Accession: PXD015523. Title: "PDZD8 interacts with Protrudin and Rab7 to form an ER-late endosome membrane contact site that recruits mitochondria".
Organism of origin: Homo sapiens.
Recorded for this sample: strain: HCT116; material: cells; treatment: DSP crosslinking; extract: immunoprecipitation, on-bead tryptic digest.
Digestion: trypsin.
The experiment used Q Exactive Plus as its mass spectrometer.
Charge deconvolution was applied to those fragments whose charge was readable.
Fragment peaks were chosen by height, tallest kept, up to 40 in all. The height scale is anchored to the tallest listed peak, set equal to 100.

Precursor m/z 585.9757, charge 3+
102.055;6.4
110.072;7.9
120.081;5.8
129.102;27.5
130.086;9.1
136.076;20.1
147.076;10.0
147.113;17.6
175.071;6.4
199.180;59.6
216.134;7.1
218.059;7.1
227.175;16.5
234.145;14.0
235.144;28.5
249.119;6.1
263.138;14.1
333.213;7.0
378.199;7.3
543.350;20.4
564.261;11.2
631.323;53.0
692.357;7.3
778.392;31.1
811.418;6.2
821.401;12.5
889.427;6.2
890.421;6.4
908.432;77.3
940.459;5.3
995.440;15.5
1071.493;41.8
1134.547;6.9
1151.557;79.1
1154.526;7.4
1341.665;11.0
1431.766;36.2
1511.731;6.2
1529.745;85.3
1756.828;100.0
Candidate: IISTTASKTET(+79.97)PIVSK
Probability correct: 50%
Other candidates: IISTTASKT(+79.97)ETPIVSK, 20%; IISTTAS(+79.97)KTETPIVSK, 10%
The site of the modification is ambiguous.
Precursor neutral mass: 1754.905 Da
Identified fragments under the best match: 147.113 (y1) | 234.145 (y2) | 333.213 (y3) | 543.350 (y5) | 1341.665 (y12) | 1529.745 (y14) | 227.175 (b2) | 129.102 (y1-H2O) | 130.086 (y1-NH3) | 216.134 (y2-H2O) | 1431.766 (y14-H3PO4) | 1511.731 (y14-H2O) | 199.180 (a2) | 102.055 (E immonium)